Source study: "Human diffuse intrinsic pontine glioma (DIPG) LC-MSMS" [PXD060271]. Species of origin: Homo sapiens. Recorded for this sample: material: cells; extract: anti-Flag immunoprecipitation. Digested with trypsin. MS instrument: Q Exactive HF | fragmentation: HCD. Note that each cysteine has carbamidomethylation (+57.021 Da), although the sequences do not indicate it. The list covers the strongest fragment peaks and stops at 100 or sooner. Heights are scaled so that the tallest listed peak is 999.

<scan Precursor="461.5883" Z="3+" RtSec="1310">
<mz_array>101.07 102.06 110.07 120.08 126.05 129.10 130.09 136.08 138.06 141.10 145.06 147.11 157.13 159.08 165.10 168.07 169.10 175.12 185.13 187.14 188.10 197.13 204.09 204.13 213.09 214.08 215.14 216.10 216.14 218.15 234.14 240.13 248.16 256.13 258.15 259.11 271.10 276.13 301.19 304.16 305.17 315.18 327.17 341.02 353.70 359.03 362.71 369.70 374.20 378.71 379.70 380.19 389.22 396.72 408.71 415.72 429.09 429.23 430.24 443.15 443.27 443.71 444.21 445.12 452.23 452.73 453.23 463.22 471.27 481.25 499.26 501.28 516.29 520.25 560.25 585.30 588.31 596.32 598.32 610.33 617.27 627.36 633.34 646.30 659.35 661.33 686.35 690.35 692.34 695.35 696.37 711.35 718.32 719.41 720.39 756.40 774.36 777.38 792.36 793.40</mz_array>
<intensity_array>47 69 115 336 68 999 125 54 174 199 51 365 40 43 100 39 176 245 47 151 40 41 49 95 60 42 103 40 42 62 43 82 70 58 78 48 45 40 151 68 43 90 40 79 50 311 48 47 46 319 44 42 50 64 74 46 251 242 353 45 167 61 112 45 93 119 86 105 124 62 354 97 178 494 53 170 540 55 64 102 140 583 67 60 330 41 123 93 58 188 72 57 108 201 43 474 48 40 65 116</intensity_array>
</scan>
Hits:
1. RASPSKPASAPASR, very high, 99%
PTMs: none; Theoretical neutral mass: 1381.7426 Da; Mass error: +0.3 ppm; Explained intensity: 32%; Bonds covered: 8 of 13; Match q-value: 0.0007; Organism: Homo sapiens
Marked peaks: 175.12 (y1), 240.13 (int(APA)), 256.13 (int(ASP)), 305.17 (b6-H2O^2), 315.18 (b3), 327.17 (int(PASA)), 353.70 (b7-H2O^2), 362.71 (b7^2), 369.70 (y8-H2O^2), 378.71 (y8^2), 389.22 (b8-H2O^2), 430.24 (y4), 471.27 (a5), 481.25 (b5-H2O), 499.26 (b5), 501.28 (y5), 588.31 (y6), 610.33 (b6-NH3), 627.36 (b6), 659.35 (y7), 756.40 (y8)